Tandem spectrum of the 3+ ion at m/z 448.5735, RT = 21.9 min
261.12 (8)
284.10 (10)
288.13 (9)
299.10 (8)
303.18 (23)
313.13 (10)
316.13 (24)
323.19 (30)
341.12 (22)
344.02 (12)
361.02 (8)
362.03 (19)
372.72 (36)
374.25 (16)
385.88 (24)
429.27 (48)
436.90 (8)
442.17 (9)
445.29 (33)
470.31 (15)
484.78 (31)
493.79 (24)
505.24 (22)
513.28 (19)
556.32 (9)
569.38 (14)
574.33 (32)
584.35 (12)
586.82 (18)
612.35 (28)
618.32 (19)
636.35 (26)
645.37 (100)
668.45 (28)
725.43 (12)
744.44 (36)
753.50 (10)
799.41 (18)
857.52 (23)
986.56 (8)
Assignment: GNWELVAEAAKR, confident, 99%
Modified residues: none | Monoisotopic mass: 1342.6993 Da | Intensity explained: 58% | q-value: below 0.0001 | Neutral mass: 1342.699 Da | Order not fixed by the main ion series: G1-N2, A10-R12
Interpreted peaks: 374.25 y3 +AKR, 445.29 y4 +A, 574.33 y5 +E, 645.37 y6 +A, 323.19 y6++, 744.44 y7 +V, 372.72 y7++, 857.52 y8 +L, 429.27 y8++, 986.56 y9 +E, 493.79 y9++, 586.82 y10++ +W, 556.32 y5-H2O, 484.78 y9-H2O++, 341.12 b3-NH3, 288.13 int(WE-CO), 316.13 int(WE)
Probable co-eluting peptide: RGEIGVILSDQR/3 at m/z 448.25, with 303.18 y2, 505.24 y4, 513.28 b5, 612.35 b6, 618.32 y5, 725.43 b7

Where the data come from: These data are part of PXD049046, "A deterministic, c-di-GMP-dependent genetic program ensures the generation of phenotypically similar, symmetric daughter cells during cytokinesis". The sample comes from Myxococcus xanthus. Recorded for this sample: material: cells; treatment: biotin 100 µM and cephalexin 35 µg/ml; time: 4 h; medium: 1% CTT liquid medium; extract: streptavidin enrichment of biotinylated proteins, on-bead tryptic digest. Enzyme used for proteolysis: trypsin. MS2 spectra: HCD, acquired on Orbitrap Exploris 480.